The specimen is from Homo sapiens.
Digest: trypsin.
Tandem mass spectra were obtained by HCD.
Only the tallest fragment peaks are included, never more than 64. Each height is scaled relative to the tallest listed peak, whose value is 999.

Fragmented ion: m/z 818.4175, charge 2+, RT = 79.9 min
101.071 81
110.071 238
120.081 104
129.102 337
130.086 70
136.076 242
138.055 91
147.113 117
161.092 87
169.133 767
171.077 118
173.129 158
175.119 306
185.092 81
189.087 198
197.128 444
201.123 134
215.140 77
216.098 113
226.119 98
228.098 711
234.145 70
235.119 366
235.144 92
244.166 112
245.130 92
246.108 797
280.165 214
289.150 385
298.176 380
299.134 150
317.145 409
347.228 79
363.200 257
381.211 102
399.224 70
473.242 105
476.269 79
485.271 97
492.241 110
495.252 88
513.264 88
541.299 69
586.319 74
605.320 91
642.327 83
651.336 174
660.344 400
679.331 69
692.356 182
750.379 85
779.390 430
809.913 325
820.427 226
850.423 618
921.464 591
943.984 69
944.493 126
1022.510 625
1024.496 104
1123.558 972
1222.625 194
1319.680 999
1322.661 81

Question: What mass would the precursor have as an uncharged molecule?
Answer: By the relation M = (m/z − 1.00728) × 2, M is 1634.820 Da.

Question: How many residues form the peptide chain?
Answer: Peptide length = 17 residues.

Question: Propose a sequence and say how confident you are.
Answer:
#1 TSGAPVTTAASSLETSR (99%)

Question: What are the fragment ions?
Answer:
a2: 161.092
int(PV-CO): 169.133
b2-H2O: 171.077
int(VT-CO): 173.129
y1: 175.119
b2: 189.087
int(PV): 197.128
int(VT): 201.123
int(SGA): 216.098
int(GAP): 226.119
b3-H2O: 228.098
b3: 246.108
int(PVT-H2O): 280.165
a4: 289.150
int(PVT): 298.176
b4-H2O: 299.134
b4: 317.145
y3: 363.200
int(PVTT): 399.224
a6: 485.271
y4: 492.241
b6-H2O: 495.252
b6: 513.264
int(PVTTAA): 541.299
y5: 605.320
y13-H2O²⁺: 651.336
y13²⁺: 660.344
y6: 692.356
y7: 779.390
y8: 850.423
y9: 921.464
y10: 1022.510
y11: 1123.558
y12: 1222.625
y13: 1319.680

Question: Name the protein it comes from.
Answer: Leukosialin (SPN, P16150), residues 146 to 162.

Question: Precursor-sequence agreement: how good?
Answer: Referenced to the computed m/z of 818.4128, the error is +5.7 ppm.